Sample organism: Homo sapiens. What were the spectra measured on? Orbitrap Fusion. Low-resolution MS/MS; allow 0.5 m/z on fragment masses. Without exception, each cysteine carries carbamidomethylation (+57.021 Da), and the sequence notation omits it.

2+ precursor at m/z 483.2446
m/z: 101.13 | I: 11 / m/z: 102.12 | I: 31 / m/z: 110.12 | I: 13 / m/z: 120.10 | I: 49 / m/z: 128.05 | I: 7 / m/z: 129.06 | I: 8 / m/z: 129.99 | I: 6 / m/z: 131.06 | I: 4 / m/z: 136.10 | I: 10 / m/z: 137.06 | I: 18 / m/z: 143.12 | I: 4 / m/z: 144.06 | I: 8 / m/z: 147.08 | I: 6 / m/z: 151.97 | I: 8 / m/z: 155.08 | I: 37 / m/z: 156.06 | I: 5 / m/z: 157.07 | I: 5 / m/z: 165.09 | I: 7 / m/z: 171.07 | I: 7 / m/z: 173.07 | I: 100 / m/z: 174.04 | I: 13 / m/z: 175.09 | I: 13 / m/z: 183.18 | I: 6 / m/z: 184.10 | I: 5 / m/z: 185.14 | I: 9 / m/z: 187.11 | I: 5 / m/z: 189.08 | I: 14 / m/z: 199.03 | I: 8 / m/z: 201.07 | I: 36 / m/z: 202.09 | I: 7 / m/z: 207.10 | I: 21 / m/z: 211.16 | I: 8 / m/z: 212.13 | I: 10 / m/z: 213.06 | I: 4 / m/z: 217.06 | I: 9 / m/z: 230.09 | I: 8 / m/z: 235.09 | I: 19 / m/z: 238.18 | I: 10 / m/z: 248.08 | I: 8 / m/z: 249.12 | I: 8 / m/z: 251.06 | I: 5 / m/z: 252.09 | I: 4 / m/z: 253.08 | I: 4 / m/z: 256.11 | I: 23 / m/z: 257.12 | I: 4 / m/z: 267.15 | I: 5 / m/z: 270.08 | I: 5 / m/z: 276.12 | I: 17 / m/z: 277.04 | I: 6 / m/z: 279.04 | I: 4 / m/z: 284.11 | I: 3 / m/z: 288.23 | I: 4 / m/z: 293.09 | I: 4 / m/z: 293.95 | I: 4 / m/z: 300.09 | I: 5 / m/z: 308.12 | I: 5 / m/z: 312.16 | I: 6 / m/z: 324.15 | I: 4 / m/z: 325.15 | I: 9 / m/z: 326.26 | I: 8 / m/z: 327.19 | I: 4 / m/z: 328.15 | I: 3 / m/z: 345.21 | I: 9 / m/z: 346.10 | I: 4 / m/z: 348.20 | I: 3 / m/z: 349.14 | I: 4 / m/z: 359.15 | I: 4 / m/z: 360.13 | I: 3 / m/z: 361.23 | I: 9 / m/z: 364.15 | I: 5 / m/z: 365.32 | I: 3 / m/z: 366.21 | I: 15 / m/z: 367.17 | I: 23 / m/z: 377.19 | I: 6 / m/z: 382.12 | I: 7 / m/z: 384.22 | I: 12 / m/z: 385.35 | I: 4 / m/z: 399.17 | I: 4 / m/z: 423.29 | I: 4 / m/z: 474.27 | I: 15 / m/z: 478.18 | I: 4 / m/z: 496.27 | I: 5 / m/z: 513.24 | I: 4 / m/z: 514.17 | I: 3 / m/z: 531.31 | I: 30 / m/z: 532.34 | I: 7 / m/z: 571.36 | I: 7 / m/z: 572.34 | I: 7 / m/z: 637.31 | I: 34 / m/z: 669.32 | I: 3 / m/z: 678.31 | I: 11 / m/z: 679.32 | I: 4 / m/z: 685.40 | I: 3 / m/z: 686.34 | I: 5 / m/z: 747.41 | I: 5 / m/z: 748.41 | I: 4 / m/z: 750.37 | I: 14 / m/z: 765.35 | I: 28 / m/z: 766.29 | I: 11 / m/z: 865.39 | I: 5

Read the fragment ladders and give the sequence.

The precursor at m/z 483.2446, charge 2+, has a neutral mass of 964.475 Da.

y series, C-terminal residue first, counted from water plus a proton (19.018):
y? 155.08: +136.06 = an unassigned stretch
y? 256.11: +101.03 = T
y? 384.22: +128.11 = K/Q
y? 531.31: +147.09 = F
y? 678.31: +147.00 = F
y? 765.35: +87.04 = S
MH+ exceeds the last y ion by 200.13, corresponding to a mass that would fit A + E, or L/I + S, or T + V

From these steps alone: <gap 200.13>SFF(K/Q)T<gap 136.06>.

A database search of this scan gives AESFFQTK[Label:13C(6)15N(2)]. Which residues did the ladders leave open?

AE weighs 200.080, for the gap of 200.13.
K[Label:13C(6)15N(2)] weighs 136.109, for the gap of 136.06.
The whole peptide comes to 964.475 Da, against 964.475 measured.

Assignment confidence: very strong, 99%
Peak assignments:
155.08,y1 +K[Label:13C(6)15N(2)]
256.11,y2 +T
384.22,y3 +Q
531.31,y4 +F
678.31,y5 +F
765.35,y6 +S
201.07,b2 +AE
137.06,y1-H2O
238.18,y2-H2O
366.21,y3-H2O
367.17,y3-NH3
513.24,y4-H2O
747.41,y6-H2O
270.08,b3-H2O
173.07,a2
474.27,parent-H2O^2
120.10,Imm-F
385.35,y3 iso1
532.34,y4 iso1
679.32,y5 iso1
766.29,y6 iso1